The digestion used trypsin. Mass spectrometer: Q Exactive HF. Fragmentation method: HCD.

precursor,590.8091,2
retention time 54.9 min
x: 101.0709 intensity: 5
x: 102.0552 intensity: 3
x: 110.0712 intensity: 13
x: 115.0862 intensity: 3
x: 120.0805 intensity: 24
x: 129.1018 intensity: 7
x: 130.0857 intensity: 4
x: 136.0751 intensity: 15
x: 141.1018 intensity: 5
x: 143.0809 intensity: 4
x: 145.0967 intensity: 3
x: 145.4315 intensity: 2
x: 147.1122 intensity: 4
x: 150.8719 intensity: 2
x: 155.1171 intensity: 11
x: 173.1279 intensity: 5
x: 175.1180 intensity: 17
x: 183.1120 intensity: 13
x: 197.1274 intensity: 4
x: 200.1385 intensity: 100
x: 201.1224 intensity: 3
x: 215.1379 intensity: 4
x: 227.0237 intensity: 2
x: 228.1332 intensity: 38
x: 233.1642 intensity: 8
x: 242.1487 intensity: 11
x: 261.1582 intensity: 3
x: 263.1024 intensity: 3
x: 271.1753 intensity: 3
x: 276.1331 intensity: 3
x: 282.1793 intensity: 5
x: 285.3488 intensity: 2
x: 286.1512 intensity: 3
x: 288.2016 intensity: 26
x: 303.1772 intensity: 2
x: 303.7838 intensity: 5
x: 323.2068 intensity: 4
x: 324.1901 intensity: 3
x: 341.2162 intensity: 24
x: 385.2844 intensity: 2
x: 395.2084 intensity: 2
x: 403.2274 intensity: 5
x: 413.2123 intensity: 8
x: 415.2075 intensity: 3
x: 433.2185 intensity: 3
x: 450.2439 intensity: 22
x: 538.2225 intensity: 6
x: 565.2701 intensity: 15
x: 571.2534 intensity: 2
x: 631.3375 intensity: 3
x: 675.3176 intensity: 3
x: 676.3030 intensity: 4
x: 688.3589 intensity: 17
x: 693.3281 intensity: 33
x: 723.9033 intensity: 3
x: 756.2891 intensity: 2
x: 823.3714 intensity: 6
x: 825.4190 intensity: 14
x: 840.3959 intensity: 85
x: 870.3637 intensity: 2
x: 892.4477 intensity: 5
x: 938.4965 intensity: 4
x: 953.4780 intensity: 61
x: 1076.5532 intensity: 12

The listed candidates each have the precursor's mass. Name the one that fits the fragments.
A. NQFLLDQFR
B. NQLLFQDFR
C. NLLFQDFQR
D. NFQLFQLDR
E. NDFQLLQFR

NLLFQDFQR, candidate C. Number of matched b and y ions: 4 for A, 5 for B, 9 for C, 2 for D and 2 for E.

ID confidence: 0.99
Assignments: 101.0709 = imm Q, 120.0805 = imm F, 175.1180 = y1, 200.1385 = a2, 228.1332 = b2, 233.1642 = int. LF-CO, 261.1582 = int. LF, 263.1024 = int. DF, 276.1331 = int. FQ, 286.1512 = y2-NH3, 303.1772 = y2, 323.2068 = b3-H2O, 324.1901 = b3-NH3, 341.2162 = b3, 433.2185 = y3-NH3, 450.2439 = y3, 565.2701 = y4, 675.3176 = y5-H2O, 676.3030 = y5-NH3, 693.3281 = y5, 823.3714 = y6-NH3, 840.3959 = y6, 953.4780 = y7